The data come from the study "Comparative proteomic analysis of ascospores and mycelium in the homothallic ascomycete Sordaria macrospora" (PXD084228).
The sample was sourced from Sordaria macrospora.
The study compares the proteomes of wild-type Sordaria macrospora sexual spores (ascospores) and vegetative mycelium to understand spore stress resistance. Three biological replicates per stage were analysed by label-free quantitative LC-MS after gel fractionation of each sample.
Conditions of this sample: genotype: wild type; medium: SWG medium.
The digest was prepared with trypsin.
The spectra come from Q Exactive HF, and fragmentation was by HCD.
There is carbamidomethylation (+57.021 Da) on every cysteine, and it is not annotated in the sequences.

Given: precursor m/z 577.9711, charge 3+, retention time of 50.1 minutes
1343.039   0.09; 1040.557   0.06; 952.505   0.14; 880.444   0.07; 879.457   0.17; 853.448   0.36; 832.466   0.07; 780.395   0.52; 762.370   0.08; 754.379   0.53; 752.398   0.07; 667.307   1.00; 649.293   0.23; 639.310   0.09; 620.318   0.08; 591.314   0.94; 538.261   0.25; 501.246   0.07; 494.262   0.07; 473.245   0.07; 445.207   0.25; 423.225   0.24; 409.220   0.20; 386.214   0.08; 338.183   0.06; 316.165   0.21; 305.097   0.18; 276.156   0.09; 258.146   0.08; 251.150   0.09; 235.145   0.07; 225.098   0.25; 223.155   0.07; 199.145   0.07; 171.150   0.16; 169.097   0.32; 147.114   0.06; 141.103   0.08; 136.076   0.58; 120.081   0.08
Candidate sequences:
1) HSIAEEIVVYPAFEK - 99%
Modified residues: none; Formula: C81H122N18O24; Matched intensity: 87%; Species: Sordaria macrospora; Precursor neutral mass: 1730.891 Da
Peak annotations:
1343.039   0.09 <?>; 1040.557   0.06 <?>; 952.505   0.14 <y8+>; 880.444   0.07 <?>; 879.457   0.17 <b8+>; 853.448   0.36 <y7+>; 832.466   0.07 <?>; 780.395   0.52 <b7+>; 762.370   0.08 <?>; 754.379   0.53 <y6+>; 752.398   0.07 <a7+>; 667.307   1.00 <b6+>; 649.293   0.23 <b6-H2O+>; 639.310   0.09 <a6+>; 620.318   0.08 <?>; 591.314   0.94 <y5+>; 538.261   0.25 <b5+>; 501.246   0.07 <?>; 494.262   0.07 <y4+>; 473.245   0.07 <?>; 445.207   0.25 <int PAFE>; 423.225   0.24 <y3+>; 409.220   0.20 <b4+>; 386.214   0.08 <?>; 338.183   0.06 <b3+>; 316.165   0.21 <int PAF>; 305.097   0.18 <?>; 276.156   0.09 <y2+>; 258.146   0.08 <y2-H2O+>; 251.150   0.09 <?>; 235.145   0.07 <?>; 225.098   0.25 <b2+>; 223.155   0.07 <?>; 199.145   0.07 <int VV>; 171.150   0.16 <int VV-CO>; 169.097   0.32 <int PA>; 147.114   0.06 <y1+>; 141.103   0.08 <int PA-CO>; 136.076   0.58 <immonium Y>; 120.081   0.08 <immonium F>